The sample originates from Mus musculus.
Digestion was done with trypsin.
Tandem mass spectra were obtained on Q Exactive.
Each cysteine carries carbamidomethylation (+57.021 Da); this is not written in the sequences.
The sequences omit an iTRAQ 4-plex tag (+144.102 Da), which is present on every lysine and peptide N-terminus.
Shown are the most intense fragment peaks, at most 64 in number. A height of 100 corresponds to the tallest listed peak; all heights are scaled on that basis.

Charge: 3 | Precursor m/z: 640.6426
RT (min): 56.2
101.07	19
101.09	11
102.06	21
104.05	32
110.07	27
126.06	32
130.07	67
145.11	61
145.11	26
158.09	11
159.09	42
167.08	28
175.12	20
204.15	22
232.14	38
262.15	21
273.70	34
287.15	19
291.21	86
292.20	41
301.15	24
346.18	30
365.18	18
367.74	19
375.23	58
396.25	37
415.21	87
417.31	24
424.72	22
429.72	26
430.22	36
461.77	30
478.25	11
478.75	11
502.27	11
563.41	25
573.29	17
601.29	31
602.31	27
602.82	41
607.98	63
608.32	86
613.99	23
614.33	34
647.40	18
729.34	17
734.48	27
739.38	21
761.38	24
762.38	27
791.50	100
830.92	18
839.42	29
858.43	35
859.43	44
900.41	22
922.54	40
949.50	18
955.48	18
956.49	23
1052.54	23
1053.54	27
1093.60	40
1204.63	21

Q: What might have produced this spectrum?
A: SNS(+79.97)WQGNMGGNKK
Reliability: 98%

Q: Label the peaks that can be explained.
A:
791.50 y5
415.21 b3-H3PO4
291.21 y1
608.32 precursor-H3PO4^3 isotope
607.98 precursor-H3PO4^3
145.11 cleaved tag
159.09 immonium W
602.82 y9-NH3^2
922.54 y6
1093.60 y8
232.14 b1
396.25 y5^2
273.70 y2-NH3^2
104.05 immonium M
601.29 b4-H3PO4
461.77 y6^2
346.18 b2
734.48 y4
563.41 y2
204.15 a1
900.41 b7-H3PO4
1204.63 y9-NH3
367.74 y4^2
101.07 immonium Q
729.34 b5-H3PO4

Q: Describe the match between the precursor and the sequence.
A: The calculated m/z equals 640.6435; accordingly, the error equals -1.4 ppm.

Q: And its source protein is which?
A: Disintegrin and metalloproteinase domain-containing protein 22 (Adam22, Q9R1V6), residues 830 to 842.